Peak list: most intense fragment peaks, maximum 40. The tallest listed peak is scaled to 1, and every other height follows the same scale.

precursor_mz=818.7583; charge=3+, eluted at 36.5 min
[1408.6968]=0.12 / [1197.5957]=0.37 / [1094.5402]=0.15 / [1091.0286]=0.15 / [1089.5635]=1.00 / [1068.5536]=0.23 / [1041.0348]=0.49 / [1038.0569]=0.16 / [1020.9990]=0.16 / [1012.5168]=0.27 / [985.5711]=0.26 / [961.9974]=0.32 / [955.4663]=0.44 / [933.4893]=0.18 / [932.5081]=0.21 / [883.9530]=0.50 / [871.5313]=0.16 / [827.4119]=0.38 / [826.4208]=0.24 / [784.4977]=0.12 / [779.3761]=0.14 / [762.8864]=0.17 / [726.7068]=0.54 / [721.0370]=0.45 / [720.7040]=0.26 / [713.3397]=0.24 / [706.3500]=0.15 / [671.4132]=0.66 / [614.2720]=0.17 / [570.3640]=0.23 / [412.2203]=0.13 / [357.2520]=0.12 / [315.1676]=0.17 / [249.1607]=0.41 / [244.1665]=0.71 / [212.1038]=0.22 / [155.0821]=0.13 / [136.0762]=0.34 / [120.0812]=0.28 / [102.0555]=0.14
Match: LYPGTGVIEINGRPYEEFFPR
Est. probability: 0.90
Mods: none | Calculated monoisotopic mass: 2453.2379 Da | Error: +6.2 ppm | Share of listed intensity explained: 48% | Backbone bonds with an ion: 9 of 20 | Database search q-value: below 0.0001 | Source protein: Small ribosomal subunit protein uS9 (rpsI, Q728T3) | Location: 21-41 | Precursor neutral mass: 2453.253 Da
Interpreted peaks:
1089.56 y19 2+
726.71 y19 3+
883.95 y14 2+
1041.03 y18 2+
249.16 a2
827.41 y13 2+
136.08 Imm-Y
962.00 y16 2+
120.08 Imm-F
1012.52 y17 2+
933.49 y15 2+
315.17 int GTGV
762.89 y12 2+
706.35 y11 2+
102.06 Imm-E
155.08 int PG
412.22 int PGTGV

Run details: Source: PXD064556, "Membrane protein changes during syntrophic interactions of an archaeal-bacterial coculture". Species listed for the study: Nitratidesulfovibrio vulgaris str. Hildenborough and Methanococcus maripaludis S2. Conditions of this sample: material: whole cells; medium: CCMA medium, anaerobic, 37 °C; time: stationary phase. The protease here was trypsin. Instrument used: Orbitrap Exploris 480. Fragmentation used: HCD.